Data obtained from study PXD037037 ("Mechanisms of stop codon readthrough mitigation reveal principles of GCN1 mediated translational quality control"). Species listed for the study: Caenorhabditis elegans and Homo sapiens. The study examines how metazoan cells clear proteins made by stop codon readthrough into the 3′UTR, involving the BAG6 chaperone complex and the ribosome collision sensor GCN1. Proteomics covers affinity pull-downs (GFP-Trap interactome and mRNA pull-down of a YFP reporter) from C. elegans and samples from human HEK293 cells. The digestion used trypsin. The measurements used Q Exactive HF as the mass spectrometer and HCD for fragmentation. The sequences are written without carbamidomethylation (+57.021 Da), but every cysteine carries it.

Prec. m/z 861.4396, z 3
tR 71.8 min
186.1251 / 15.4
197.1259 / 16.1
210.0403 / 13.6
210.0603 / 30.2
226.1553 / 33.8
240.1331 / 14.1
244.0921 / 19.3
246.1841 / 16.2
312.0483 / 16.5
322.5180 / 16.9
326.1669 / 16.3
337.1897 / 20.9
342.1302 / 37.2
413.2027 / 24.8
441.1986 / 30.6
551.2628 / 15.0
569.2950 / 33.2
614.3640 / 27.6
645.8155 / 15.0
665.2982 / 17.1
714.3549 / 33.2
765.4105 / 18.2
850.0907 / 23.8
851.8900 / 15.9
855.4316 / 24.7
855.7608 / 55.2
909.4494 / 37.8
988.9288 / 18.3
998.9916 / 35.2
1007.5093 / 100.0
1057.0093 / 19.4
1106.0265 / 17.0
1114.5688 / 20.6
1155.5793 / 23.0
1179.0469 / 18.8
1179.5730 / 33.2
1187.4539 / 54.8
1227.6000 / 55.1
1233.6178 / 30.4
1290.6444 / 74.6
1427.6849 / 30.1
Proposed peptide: KPEDVPVLYNHGGAYNERPAEVK
Reliability: highly likely, 90%
Mods: none | Elemental formula: C115H176N32O36 | Monoisotopic mass: 2581.2925 Da | Share of listed intensity explained: 63% | Backbone bonds with an ion: 9 of 22 | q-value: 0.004 | Taxon: Caenorhabditis elegans | Neutral mass: 2581.297 Da | Residues the ladder does not order: D4-V5, P6-V7, L8-N10, G13-E21, V22-K23
Labelled peaks:
186.1251 / 15.4 "unknown"
197.1259 / 16.1 "unknown"
210.0403 / 13.6 "unknown"
210.0603 / 30.2 "unknown"
226.1553 / 33.8 "b2"
240.1331 / 14.1 "unknown"
244.0921 / 19.3 "int(NE)"
246.1841 / 16.2 "y2"
312.0483 / 16.5 "unknown"
322.5180 / 16.9 "unknown"
326.1669 / 16.3 "unknown"
337.1897 / 20.9 "b3-H2O"
342.1302 / 37.2 "int(PED)"
413.2027 / 24.8 "unknown"
441.1986 / 30.6 "int(PEDV)"
551.2628 / 15.0 "unknown"
569.2950 / 33.2 "b5"
614.3640 / 27.6 "unknown"
645.8155 / 15.0 "y12++"
665.2982 / 17.1 "unknown"
714.3549 / 33.2 "y13++"
765.4105 / 18.2 "b7"
850.0907 / 23.8 "unknown"
851.8900 / 15.9 "unknown"
855.4316 / 24.7 "precursor-H2O+++"
855.7608 / 55.2 "precursor-NH3+++"
909.4494 / 37.8 "y16++"
988.9288 / 18.3 "unknown"
998.9916 / 35.2 "y18-NH3++"
1007.5093 / 100.0 "y18++"
1057.0093 / 19.4 "unknown"
1106.0265 / 17.0 "y20-NH3++"
1114.5688 / 20.6 "y20++"
1155.5793 / 23.0 "unknown"
1179.0469 / 18.8 "unknown"
1179.5730 / 33.2 "unknown"
1187.4539 / 54.8 "unknown"
1227.6000 / 55.1 "y22++"
1233.6178 / 30.4 "y11"
1290.6444 / 74.6 "y12"
1427.6849 / 30.1 "y13"